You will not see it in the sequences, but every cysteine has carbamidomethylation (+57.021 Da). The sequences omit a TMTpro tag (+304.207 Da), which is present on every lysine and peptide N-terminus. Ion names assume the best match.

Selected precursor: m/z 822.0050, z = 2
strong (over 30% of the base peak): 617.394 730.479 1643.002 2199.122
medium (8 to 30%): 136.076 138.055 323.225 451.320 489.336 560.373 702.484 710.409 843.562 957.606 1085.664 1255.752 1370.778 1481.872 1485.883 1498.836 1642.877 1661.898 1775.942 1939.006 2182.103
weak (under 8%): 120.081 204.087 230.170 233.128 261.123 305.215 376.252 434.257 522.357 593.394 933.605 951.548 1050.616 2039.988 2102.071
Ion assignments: y1+ = 451.320, y2+ = 522.357, y3+ = 593.394, y6+ = 933.605, b1+ = 434.257, b3+ = 710.409, b5+ = 951.548, b6+ = 1050.616, p+ = 1643.002, imm Y = 136.076, intact tag = 305.215
Sequences that fit:
1) EYIIQVAAK: very likely
Chemical formula: C64[13C]14H129N13[15N]4O20; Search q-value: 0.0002; From protein: Ciliary neurotrophic factor receptor subunit alpha (Cntfr, Q08406); Residues: 275-283; Taxon: Rattus norvegicus; Measured neutral mass: 1641.995 Da; Order taken from the database: Y2-I3, I4-Q5

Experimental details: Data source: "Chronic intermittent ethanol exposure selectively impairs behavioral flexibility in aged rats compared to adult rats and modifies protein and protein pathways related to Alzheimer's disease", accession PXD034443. The biological source of the sample is Rattus norvegicus. Sample conditions: material: hippocampus; time: aged (70 weeks old at start); tmt mix: ethanol gavage and water gavage rats; fraction: 10. Proteins were proteolysed with trypsin. The peptides were measured on Q Exactive HF.